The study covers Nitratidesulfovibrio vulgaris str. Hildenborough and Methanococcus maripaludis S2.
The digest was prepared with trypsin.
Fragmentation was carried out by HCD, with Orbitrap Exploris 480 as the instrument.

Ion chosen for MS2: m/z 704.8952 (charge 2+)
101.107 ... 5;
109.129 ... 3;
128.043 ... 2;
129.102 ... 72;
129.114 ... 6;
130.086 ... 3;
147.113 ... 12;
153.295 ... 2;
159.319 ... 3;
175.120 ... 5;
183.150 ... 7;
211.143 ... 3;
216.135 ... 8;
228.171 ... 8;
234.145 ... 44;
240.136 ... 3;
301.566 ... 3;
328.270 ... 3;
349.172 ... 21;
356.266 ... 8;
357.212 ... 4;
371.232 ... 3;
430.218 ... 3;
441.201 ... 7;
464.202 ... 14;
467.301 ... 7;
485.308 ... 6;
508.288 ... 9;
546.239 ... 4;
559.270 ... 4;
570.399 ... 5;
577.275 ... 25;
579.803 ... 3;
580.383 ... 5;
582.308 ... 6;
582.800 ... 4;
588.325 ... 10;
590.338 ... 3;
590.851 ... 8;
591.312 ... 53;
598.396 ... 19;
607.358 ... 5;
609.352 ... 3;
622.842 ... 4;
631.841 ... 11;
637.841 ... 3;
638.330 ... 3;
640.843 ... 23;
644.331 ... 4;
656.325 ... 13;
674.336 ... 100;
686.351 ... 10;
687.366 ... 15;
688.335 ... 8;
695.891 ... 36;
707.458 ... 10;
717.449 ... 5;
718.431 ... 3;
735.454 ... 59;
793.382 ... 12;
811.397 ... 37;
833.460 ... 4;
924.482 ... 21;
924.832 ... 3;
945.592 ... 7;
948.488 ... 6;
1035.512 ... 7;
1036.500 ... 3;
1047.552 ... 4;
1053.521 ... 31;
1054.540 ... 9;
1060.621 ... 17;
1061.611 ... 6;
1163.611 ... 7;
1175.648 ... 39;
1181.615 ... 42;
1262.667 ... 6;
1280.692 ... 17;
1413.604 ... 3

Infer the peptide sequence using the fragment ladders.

A precursor at m/z 704.8952 with charge 2+ means a neutral mass of 1407.776 Da.

The y series is read from the C-terminus and starts from water plus a proton (19.018):
y1 147.113: +128.095 = K
y2 234.145: +87.032 = S
y3 349.172: +115.027 = D
y4 464.202: +115.030 = D
y6 674.336: +210.134 = maybe L/I + P; order not shown
y7 811.397: +137.061 = H
y8 924.482: +113.085 = L/I
y9 1053.521: +129.039 = E
y10 1181.615: +128.094 = K
y11 1280.692: +99.077 = V
How far from the last y ion to MH+? 128.09 = K

Beginning at a proton (1.007), read the b ions from the N-terminus:
b2 228.171: +227.164 = maybe K + V; order not shown
b3 356.266: +128.095 = K
b4 485.308: +129.042 = E
b5 598.396: +113.088 = L/I
b6 735.454: +137.058 = H
b8 945.592: +210.138 = maybe L/I + P; order not shown
b9 1060.621: +115.029 = D
b10 1175.648: +115.027 = D
b11 1262.667: +87.019 = S
From the last b ion up to MH+ less water: 128.11 = K

Putting the steps together: KVKELH(210.138 Da)DDSK. This is not a full sequence. Leu and Ile weigh the same, so both are written L.

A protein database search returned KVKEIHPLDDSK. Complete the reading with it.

PL weighs 210.137, for the gap of 210.138.
Its calculated mass is 1407.772 Da, and the precursor gives 1407.776.

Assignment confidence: high
Ions assigned:
147.11  y1+
234.15  y2+
349.17  y3+
464.20  y4+
674.34  y6+
811.40  y7+
924.48  y8+
1053.52  y9+
1181.62  y10+
591.31  y10++
1280.69  y11+
640.84  y11++
228.17  b2+
356.27  b3+
485.31  b4+
598.40  b5+
735.45  b6+
945.59  b8+
1060.62  b9+
1175.65  b10+
588.33  b10++
1262.67  b11+
631.84  b11++
129.10  y1-H2O+
130.09  y1-NH3+
216.14  y2-H2O+
559.27  y5-H2O+
656.33  y6-H2O+
793.38  y7-H2O+
1035.51  y9-H2O+
1036.50  y9-NH3+
1163.61  y10-H2O+
582.31  y10-H2O++
582.80  y10-NH3++
211.14  b2-NH3+
467.30  b4-H2O+
580.38  b5-H2O+
717.45  b6-H2O+
718.43  b6-NH3+
622.84  b11-H2O++
101.11  a1+
328.27  a3+
570.40  a5+
707.46  a6+
695.89  prec-H2O++
357.21  VKE internal
371.23  KEI internal
441.20  PLDD internal
508.29  KEIH internal